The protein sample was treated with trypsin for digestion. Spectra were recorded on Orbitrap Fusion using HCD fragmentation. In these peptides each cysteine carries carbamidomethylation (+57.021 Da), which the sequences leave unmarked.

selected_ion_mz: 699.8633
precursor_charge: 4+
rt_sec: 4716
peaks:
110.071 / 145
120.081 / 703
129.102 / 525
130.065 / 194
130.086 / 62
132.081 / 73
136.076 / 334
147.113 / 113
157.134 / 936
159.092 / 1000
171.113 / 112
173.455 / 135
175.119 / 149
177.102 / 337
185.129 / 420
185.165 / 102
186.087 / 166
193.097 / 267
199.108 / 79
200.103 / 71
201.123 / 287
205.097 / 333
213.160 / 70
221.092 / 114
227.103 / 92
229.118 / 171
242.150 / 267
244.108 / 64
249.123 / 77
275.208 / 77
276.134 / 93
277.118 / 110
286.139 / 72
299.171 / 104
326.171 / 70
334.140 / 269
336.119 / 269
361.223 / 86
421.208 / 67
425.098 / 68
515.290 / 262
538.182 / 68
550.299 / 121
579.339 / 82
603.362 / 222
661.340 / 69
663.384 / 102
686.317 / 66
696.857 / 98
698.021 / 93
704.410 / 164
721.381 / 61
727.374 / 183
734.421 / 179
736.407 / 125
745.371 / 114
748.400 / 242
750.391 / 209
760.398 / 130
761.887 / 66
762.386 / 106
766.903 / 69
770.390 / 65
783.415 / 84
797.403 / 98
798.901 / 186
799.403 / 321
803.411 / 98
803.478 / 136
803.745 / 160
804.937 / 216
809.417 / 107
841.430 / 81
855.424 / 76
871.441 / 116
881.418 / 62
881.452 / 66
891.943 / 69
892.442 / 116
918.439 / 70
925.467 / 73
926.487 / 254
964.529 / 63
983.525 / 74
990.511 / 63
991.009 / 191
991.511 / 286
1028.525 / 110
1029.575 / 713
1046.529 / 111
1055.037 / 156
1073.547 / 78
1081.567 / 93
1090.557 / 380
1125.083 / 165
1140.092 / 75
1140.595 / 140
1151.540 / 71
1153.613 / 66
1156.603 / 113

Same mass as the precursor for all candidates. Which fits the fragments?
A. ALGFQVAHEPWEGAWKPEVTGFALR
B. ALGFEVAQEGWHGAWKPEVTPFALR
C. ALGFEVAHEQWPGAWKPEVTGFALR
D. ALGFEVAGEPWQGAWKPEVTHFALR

B, i.e. ALGFEVAQEGWHGAWKPEVTPFALR.

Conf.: 99%
Annotation: {"H immonium": 110.071, "F immonium": 120.081, "a_2": 157.134, "W immonium": 159.092, "LG internal": 171.113, "y_1": 175.119, "GF-CO internal": 177.102, "b_2": 185.129, "TP internal": 199.108, "AQ internal": 200.103, "VT internal": 201.123, "GF internal": 205.097, "PE internal": 227.103, "EV internal": 229.118, "b_3": 242.150, "GW internal": 244.108, "FE-CO internal": 249.123, "FE internal": 277.118, "VAQ internal": 299.171, "PEV internal": 326.171, "GFE internal": 334.140, "y_9 2+": 515.290, "y_10 2+": 579.339, "y_5": 603.362, "y_6": 704.410, "y_19 3+": 727.374, "y_13 2+": 736.407, "y_20 3+": 760.398, "b_8-NH3": 799.403, "y_21 3+": 803.411, "y_7": 803.478, "y_21 3+ M+1": 803.745, "y_14 2+": 804.937, "y_23 3+": 871.441, "y_16 2+": 926.487, "y_17 2+": 991.009, "y_17 2+ M+1": 991.511, "y_9": 1029.575, "y_18-NH3 2+": 1046.529, "y_18 2+": 1055.037, "y_19 2+": 1090.557, "y_20 2+": 1140.092, "y_20 2+ M+1": 1140.595}